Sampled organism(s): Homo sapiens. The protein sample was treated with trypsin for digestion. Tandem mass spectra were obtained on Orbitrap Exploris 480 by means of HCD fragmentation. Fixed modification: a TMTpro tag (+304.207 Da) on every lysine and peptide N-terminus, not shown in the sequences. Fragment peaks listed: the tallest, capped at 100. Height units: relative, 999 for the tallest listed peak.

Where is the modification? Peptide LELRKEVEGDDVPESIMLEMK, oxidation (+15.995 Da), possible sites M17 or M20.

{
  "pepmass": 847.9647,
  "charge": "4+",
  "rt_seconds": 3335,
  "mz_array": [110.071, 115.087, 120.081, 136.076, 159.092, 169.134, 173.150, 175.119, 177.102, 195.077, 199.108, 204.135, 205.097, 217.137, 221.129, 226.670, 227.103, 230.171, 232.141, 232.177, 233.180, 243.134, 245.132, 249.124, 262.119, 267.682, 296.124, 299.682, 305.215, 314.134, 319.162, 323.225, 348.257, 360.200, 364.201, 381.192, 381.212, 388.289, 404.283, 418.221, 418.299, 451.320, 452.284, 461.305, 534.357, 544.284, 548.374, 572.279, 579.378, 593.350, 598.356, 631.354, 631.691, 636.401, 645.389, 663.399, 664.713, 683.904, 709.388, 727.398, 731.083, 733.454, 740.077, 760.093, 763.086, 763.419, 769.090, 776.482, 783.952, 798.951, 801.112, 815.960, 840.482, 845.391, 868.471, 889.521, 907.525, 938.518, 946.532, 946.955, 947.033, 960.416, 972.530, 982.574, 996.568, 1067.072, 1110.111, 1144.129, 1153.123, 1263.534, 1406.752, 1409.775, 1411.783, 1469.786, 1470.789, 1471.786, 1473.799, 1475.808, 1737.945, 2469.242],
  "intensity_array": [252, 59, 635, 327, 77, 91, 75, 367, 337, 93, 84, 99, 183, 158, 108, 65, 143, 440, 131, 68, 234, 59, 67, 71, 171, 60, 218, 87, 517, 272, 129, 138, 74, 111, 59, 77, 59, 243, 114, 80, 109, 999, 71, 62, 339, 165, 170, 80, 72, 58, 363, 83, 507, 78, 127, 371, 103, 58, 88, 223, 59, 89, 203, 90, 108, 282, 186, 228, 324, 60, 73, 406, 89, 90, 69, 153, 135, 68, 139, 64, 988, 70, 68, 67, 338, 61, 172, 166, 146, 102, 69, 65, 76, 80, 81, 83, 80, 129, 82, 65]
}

M20 fits y2 at 598.356, y3 at 727.398 and y4 at 840.482; the alternative, M17, fails to. The site turns out to be M20: LELRKEVEGDDVPESIMLEM[Oxidation]K.

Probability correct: 0.99
Ions assigned:
451.320 y1
598.356 y2
299.682 y2(2+)
727.398 y3
364.201 y3(2+)
840.482 y4
418.299 b1
889.521 b10(2+)
593.350 b10(3+)
947.033 b11(2+)
631.691 b11(3+)
996.568 b12(2+)
664.713 b12(3+)
740.077 b14(3+)
1153.123 b15(2+)
769.090 b15(3+)
1469.786 b20(2+)
534.357 y2-CH4SO
267.682 y2-CH4SO(2+)
663.399 y3-CH4SO
709.388 y3-H2O
776.482 y4-CH4SO
907.525 y5-CH4SO
938.518 b11-NH3(2+)
1144.129 b15-H2O(2+)
296.124 internal PES-H2O
314.134 internal PES
305.215 whole tag